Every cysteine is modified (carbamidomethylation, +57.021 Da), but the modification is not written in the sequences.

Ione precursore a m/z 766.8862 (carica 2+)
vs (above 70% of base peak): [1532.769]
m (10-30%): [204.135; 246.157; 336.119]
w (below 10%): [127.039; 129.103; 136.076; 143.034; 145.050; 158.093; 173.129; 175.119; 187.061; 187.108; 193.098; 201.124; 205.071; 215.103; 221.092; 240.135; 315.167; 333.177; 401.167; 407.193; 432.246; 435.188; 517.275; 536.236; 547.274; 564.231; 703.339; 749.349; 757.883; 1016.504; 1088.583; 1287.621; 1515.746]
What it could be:
- SIEDKTRGEAAEAR (fairly confident, 90%)
Molecular formula: C61H105N21O25; Theoretical neutral mass: 1531.7590 Da; Share of listed intensity explained: 63%; Backbone bonds with an ion: 6 of 13; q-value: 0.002; Species: Mus musculus; Precursor neutral mass: 1531.758 Da; Order not fixed by the main ion series: S1-I2, E3-D4, K5-R7, G8-E9, A10-E12
Fragment ions: precursor = 1532.769, y_2 = 246.157, y_1 = 175.119, b_12 = 1287.621, y_10 = 1088.583, a_2 = 173.129, y_5 = 517.275, b_2 = 201.124, y_7 = 703.339, precursor-H2O^2 = 757.883, b_9 = 1016.504, y_1-NH3 = 158.093, internal EAAE = 401.167

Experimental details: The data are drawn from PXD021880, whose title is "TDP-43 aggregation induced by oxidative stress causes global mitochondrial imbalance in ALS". Source species: Mus musculus. Enzymatic digestion was performed using trypsin. Instrument of acquisition: Q Exactive HF. Multiply charged fragments may be listed at their singly charged m/z, since the data were charge-deconvoluted.